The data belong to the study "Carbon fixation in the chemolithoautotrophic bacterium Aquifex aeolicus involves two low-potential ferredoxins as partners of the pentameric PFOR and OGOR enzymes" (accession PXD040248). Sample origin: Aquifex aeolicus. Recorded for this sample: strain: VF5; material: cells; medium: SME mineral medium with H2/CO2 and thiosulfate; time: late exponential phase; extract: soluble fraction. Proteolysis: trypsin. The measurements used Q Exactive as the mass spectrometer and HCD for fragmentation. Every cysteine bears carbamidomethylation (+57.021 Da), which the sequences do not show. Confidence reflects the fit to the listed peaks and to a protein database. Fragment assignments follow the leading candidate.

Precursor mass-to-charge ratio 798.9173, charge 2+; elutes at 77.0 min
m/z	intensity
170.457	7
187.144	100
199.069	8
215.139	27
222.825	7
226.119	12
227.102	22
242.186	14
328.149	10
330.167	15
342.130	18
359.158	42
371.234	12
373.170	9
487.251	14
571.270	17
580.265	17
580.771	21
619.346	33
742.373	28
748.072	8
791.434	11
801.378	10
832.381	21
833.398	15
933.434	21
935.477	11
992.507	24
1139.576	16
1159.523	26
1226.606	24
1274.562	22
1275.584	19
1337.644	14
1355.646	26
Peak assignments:
  619.346 y5
  742.373 y14++
  1355.646 y13
  992.507 y10
  1226.606 y12
  1139.576 y11
  1337.644 y13-H2O
  242.186 b2
  371.234 b3
  935.477 y9
  791.434 y7
  328.149 internal TPE
Call: IKESFGGSATPEFVK - 99%
Modified residues: none
Theoretical neutral mass: 1595.8195 Da
Error: +0.3 ppm
Explained intensity: 32%
Measured neutral mass: 1595.820 Da